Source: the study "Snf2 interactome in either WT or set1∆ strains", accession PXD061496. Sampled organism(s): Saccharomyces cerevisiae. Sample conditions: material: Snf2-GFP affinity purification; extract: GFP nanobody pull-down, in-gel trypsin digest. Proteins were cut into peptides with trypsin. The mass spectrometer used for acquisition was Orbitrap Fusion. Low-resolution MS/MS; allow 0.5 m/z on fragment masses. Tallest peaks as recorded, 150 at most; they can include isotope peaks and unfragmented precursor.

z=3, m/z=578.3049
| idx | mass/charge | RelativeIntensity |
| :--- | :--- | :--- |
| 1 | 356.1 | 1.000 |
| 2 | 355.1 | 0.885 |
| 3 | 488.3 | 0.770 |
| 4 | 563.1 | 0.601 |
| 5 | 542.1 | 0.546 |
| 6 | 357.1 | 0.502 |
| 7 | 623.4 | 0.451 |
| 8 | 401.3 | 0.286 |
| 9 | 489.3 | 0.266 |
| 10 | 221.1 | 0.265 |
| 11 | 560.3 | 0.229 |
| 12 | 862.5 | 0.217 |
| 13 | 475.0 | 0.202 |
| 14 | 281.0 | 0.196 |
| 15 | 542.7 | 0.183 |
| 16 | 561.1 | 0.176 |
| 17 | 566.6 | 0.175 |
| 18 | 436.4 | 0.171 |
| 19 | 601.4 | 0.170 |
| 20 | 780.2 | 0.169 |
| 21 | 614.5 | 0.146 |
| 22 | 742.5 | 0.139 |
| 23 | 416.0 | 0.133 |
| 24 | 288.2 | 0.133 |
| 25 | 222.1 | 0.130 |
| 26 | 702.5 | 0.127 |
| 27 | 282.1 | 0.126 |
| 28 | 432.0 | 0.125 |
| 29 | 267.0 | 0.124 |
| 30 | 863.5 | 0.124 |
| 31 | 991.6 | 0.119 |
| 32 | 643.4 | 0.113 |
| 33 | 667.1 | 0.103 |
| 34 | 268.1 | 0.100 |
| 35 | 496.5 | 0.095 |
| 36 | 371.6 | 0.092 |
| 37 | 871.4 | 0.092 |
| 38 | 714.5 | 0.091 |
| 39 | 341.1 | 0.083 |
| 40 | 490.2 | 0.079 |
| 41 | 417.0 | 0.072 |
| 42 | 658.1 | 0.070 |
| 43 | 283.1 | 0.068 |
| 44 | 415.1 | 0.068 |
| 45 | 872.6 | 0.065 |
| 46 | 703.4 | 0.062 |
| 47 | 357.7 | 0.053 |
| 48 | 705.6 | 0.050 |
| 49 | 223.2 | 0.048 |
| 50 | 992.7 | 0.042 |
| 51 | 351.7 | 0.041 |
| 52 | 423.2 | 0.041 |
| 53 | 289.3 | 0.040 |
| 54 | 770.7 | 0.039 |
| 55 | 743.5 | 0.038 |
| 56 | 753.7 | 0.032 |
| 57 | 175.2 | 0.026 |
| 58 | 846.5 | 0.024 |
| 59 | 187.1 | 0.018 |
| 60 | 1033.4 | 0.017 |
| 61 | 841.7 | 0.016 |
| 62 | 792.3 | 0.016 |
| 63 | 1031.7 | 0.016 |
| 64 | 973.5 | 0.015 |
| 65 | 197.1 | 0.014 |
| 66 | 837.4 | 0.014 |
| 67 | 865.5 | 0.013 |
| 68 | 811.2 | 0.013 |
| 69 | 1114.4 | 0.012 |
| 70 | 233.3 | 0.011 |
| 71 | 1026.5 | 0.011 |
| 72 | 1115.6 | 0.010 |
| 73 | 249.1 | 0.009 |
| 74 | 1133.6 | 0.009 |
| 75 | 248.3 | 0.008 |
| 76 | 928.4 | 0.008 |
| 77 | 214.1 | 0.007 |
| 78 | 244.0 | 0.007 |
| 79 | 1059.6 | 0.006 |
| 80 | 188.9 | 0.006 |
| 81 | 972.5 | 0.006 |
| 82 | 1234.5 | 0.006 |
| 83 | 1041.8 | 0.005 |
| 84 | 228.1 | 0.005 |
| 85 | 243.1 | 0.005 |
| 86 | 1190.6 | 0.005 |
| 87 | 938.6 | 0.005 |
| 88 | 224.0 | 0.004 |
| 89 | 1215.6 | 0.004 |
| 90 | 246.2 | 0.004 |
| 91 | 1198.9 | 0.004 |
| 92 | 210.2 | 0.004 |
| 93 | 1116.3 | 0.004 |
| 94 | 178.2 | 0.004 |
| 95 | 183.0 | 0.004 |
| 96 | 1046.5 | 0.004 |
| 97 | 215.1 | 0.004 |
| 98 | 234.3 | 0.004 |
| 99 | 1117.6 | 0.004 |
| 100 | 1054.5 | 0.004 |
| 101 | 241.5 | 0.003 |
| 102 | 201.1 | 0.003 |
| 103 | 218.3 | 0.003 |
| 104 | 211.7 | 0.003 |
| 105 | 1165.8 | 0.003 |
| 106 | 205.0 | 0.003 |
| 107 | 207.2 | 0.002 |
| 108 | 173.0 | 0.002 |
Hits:
- RVGSENVEC(+57.02)TISILR (secure)
Modifications: carbamidomethylation on C9
Precursor mass error: -0.5 ppm
From protein: Transcription regulatory protein SNF12 (SNF12, P53628)
Organism: Saccharomyces cerevisiae
Neutral mass: 1731.893 Da
Order not shown by the fragments: R1-N6
Peak annotations:
mz,ion
488.3,y4
623.4,b11²⁺
401.3,y3
489.3,y4 13C
862.5,y7
566.6,b10²⁺
436.4,b8²⁺
601.4,y5
780.2,b14²⁺ or y14-H2O²⁺
614.5,b11-H2O²⁺
742.5,b7
288.2,y2
702.5,y6
432.0,y7²⁺
863.5,y7 13C
991.6,y8
643.4,b6
667.1,b12²⁺
496.5,y8²⁺
371.6,b7²⁺
871.4,b8
714.5,b13-H2O²⁺
872.6,b8 13C
703.4,y6 13C
992.7,y8 13C
351.7,y6²⁺
743.5,b7 13C
175.2,y1